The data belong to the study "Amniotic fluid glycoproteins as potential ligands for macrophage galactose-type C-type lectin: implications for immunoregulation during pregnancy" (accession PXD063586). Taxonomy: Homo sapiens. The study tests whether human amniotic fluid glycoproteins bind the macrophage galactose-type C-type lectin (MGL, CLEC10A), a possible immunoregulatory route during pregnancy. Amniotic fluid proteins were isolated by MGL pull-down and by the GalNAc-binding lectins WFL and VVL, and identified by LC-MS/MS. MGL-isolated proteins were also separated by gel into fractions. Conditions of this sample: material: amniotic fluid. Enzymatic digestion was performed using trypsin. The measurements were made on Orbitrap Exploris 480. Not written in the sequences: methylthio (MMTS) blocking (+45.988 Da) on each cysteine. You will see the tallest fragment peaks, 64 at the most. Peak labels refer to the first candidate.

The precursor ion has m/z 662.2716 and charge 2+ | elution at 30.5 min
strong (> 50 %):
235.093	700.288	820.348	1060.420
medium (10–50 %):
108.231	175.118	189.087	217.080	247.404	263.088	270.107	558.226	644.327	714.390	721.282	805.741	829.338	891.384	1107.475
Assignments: y1 +R = 175.12, y4 +YCA = 558.23, y5 +Y = 721.28, y6 +V = 820.35, y7 +A = 891.38, y9 +DT = 1107.48, b2 +SE = 217.08, a2 = 189.09
Assignment: SEDTAVYYCAR
Assignment confidence: almost certain
Modified residues: only the fixed ones
Elemental formula: C55H82N14O20S2
Monoisotopic mass: 1322.5271 Da
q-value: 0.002
Neutral mass: 1322.529 Da
Residues the ladder does not order: S1-E2, D3-T4, Y8-A10